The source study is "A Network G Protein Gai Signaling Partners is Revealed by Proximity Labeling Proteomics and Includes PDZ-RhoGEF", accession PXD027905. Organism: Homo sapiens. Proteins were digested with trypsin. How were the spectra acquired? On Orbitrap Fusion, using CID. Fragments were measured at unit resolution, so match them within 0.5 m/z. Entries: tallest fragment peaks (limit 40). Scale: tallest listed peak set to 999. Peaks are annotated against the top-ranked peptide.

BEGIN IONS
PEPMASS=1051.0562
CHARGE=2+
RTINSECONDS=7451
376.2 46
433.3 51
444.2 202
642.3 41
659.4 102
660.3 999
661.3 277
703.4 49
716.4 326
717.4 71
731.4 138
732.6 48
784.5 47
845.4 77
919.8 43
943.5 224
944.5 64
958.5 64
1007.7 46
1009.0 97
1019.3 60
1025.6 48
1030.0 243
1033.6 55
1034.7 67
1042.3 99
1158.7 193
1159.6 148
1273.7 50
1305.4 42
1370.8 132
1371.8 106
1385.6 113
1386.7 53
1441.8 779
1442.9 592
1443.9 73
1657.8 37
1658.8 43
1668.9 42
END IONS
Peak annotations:
376.2	y1
433.3	y2
444.2	b2
642.3	b4-H2O
659.4	y4
660.3	b4
661.3	b4 M+1
703.4	a5
716.4	y5
717.4	y5 M+1
731.4	b5
845.4	y6
943.5	b7
944.5	b7 M+1
958.5	y7
1042.3	prec-H2O++
1158.7	y9
1159.6	y9 M+1
1273.7	y10
1370.8	y11
1371.8	y11 M+1
1385.6	b11
1386.7	b11 M+1
1441.8	y12
1442.9	y12 M+1
1657.8	y14
1658.8	y14 M+1
1668.9	b14
Best match: [+229.1629]-VDTN[+0.9840]APDLSLEGPEGK[+229.1629]
Assignment confidence: high
Also possible: none found
Formula: C85[13C]8H151N19[15N]2O33; Calculated monoisotopic mass: 2100.0992 Da; Precursor mass error: -0.7 ppm; Intensity explained: 85%; Bond coverage: 11 of 15; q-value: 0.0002